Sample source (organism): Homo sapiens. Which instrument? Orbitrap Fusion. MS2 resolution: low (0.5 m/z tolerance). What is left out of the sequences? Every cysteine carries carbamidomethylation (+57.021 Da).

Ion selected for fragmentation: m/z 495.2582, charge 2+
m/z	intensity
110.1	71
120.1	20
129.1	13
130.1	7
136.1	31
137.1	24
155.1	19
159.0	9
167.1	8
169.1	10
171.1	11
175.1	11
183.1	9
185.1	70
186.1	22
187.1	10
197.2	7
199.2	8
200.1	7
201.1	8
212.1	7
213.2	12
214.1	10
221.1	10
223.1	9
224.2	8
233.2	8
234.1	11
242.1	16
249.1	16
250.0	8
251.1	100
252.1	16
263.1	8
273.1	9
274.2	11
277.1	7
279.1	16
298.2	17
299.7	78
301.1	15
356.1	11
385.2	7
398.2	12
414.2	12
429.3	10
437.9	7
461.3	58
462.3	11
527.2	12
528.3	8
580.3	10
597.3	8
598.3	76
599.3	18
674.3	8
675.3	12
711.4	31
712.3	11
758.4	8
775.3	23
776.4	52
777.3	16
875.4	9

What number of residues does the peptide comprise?
The peptide is 7 residues long.

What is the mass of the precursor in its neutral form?
988.502 Da [(m/z − 1.00728) × 2].

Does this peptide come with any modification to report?
Yes. Reportable: a heavy SILAC label on R7.

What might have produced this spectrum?
DYLHYIR(+10)
Conf.: confident

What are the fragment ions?
imm H (110.1), imm Y (136.1), y1-H2O (167.1), y1 (185.1), a2 (251.1), b2 (279.1), y2 (298.2), y4++ (299.7), y6++ (437.9), y3 (461.3), y3 isotope (462.3), y4 (598.3), y4 isotope (599.3), b5-H2O (674.3), y5 (711.4), y5 isotope (712.3)

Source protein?
Small ribosomal subunit protein uS17 (RPS11, P62280), residues 91 to 97.

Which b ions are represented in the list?
b2.

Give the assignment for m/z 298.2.
Peak m/z 298.2 -> y2: the last 2 residues (IR), charge 1+.

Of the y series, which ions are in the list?
y1, y2, y3, y4, y5 and y6.